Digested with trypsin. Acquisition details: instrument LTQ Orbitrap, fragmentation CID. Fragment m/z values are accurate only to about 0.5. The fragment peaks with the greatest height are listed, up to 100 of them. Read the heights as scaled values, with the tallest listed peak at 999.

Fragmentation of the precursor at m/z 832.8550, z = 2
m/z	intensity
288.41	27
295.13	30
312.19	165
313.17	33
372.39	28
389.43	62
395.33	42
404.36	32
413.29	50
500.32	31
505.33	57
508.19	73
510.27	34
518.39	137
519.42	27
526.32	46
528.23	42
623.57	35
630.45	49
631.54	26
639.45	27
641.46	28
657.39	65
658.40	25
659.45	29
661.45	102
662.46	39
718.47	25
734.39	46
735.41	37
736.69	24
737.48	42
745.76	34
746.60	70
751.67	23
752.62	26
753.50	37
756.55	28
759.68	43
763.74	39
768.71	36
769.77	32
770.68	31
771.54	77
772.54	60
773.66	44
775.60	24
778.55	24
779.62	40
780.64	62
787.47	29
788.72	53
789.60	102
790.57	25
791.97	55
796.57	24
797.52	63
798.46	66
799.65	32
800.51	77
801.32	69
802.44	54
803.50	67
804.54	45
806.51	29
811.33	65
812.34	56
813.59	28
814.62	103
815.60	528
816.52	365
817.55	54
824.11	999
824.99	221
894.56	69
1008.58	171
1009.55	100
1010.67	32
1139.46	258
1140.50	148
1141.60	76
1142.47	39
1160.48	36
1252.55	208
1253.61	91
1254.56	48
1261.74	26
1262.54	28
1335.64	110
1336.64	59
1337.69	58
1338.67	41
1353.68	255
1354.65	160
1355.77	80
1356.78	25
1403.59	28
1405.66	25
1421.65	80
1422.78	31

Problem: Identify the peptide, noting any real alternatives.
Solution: C(+71.04)HTIMNC(+57.02)TQTC(+57.02)PK [0.90]

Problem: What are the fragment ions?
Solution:
* 824.11 = precursor-H2O++
* 1139.46 = y9
* 1353.68 = y11
* 1252.55 = y10
* 1008.58 = y8
* 312.19 = b2
* 1354.65 = y11 M+1
* 1140.50 = y9 M+1
* 1335.64 = y11-H2O
* 1009.55 = y8 M+1
* 1253.61 = y10 M+1
* 1421.65 = b11
* 771.54 = b6
* 894.56 = y7
* 657.39 = b5
* 505.33 = y4
* 413.29 = b3
* 526.32 = b4
* 734.39 = y6
* 395.33 = b3-H2O
* 1160.48 = b9
* 404.36 = y3
* 1422.78 = b11 M+1
* 1403.59 = b11-H2O
* 639.45 = b5-H2O
* 658.40 = b5 M+1

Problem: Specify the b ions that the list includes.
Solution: b2, b3, b4, b5, b6, b9 and b11.

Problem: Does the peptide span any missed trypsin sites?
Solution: Zero.